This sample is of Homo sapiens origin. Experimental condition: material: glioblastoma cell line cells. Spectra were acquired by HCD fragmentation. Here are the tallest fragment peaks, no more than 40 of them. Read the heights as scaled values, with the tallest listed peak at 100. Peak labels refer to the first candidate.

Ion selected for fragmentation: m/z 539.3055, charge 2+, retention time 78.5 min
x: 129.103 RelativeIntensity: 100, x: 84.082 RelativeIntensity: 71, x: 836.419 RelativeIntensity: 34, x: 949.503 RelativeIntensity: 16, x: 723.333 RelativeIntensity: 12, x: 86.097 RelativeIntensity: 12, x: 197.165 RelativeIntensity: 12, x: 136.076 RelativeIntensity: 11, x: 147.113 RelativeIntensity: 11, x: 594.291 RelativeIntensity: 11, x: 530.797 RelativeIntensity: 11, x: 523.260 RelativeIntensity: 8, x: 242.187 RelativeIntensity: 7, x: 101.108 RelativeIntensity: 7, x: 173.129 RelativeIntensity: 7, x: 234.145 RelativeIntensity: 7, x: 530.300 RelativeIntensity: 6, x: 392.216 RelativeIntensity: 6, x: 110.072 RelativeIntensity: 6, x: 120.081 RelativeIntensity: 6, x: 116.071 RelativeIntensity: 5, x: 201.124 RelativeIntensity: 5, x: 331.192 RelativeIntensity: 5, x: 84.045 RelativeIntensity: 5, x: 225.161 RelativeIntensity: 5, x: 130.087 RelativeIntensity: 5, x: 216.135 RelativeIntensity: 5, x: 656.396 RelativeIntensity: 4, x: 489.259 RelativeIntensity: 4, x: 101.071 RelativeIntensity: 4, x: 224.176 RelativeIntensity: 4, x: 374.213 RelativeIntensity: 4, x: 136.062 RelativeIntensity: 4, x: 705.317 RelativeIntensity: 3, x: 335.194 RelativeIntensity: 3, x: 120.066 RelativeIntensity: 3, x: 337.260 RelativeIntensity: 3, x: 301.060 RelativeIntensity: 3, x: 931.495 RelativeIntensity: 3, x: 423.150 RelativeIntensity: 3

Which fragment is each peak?
84.045,immonium E-H2O
84.082,immonium K-NH3
86.097,immonium L/I
101.108,a1
129.103,y1-H2O
130.087,y1-NH3
147.113,y1
216.135,y2-H2O
224.176,b2-H2O
225.161,b2-NH3
234.145,y2
242.187,b2
335.194,y3
337.260,b3-H2O
392.216,y4
523.260,y5
530.300,precursor-H2O++
594.291,y6
705.317,y7-H2O
723.333,y7
836.419,y8
931.495,b9
949.503,y9

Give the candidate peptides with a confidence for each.
KLLEAMGTSK (confident)

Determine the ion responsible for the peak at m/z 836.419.
m/z 836.419, ion y8, the last 8 residues (LEAMGTSK), charge 1+.

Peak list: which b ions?
b2 and b9.